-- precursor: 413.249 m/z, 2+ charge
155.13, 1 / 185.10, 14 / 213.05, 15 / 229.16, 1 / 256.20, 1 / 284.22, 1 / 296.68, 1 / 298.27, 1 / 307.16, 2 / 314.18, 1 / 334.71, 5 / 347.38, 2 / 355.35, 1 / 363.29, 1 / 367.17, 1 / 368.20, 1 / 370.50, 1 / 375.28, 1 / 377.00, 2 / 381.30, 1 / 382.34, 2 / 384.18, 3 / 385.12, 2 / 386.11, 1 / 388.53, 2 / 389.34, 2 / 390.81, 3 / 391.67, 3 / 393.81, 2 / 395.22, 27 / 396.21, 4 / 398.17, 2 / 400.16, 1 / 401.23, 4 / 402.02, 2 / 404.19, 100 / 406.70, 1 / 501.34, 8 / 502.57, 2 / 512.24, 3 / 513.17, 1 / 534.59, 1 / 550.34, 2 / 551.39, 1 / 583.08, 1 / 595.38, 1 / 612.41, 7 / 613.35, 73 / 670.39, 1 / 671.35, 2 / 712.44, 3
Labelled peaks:
y3 384.18
y4 512.24
y5 613.35
y5++ 307.16
y6 712.44
b2 213.05
a2 185.10
parent-H2O++ 404.19
y4 iso1 513.17
ID: LVTQQTK[Label:13C(6)15N(2)] [99%]
Mods: a heavy SILAC label on K7
Molecular formula: C29[13C]6H64N8[15N]2O12
Calculated mass: 824.4847 Da
Explained intensity: 66%
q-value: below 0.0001
Source protein: ATP synthase subunit delta (atpH, A6QIV0)
Residues: 127-133
Species: Staphylococcus aureus
Neutral mass: 824.483 Da
Order not shown by the fragments: Q5-K7

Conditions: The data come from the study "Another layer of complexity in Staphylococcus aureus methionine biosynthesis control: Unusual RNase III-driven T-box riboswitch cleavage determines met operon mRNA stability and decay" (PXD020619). Species of origin: Staphylococcus aureus subsp. aureus str. Newman. For digestion, trypsin was used. The technique used to fragment the peptides was CID. MS2 resolution: low (0.5 m/z tolerance).